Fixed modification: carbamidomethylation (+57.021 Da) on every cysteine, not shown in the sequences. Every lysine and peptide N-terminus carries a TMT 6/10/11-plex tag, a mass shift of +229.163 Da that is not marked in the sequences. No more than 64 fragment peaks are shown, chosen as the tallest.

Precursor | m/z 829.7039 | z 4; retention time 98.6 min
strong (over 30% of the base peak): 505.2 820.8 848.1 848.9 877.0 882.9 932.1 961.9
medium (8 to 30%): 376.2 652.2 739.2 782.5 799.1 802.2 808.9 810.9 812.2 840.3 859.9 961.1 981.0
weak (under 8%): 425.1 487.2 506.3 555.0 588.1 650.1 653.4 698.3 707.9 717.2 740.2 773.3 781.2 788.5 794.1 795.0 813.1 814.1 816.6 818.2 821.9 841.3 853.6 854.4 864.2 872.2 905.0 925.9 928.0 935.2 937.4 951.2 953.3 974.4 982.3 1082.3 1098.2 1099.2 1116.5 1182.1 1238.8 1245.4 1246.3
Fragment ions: 376.2 (y1 +K) | 505.2 (y2 +E) | 652.2 (y3 +F) | 739.2 (y4 +S) | 840.3 (y5 +T) | 810.9 (y13(2+)) | 882.9 (y22(3+)) | 799.1 (b14(2+)) | 848.1 (b15(2+) +V) | 961.9 (b17(2+) +PE) | 1182.1 (b22(2+)) | 487.2 (y2-18) | 506.3 (y2 13C) | 653.4 (y3 13C) | 740.2 (y4 13C) | 841.3 (y5 13C)
Hits:
* AALAGGTTM[+15.9949]IIDHVVPEPGSSLLTSFEK (99%)
Modified residues: oxidation on M9 | Elemental formula: C142[13C]8H245N33[15N]2O46S | Theoretical neutral mass: 3314.7838 Da | Precursor error: +0.8 ppm | Share of listed intensity explained: 39% | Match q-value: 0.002 | Protein match: Dihydropyrimidinase-related protein 1 (Crmp1, P97427) | Organism: Mus musculus | Order taken from the database: A1-G6, T7-V14, P16-E17, P18-L22

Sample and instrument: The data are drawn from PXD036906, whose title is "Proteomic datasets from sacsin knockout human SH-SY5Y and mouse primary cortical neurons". Species: Mus musculus. The peptides come from proteins digested with trypsin. Fragmentation mode: CID. MS2 resolution: low (0.5 m/z tolerance).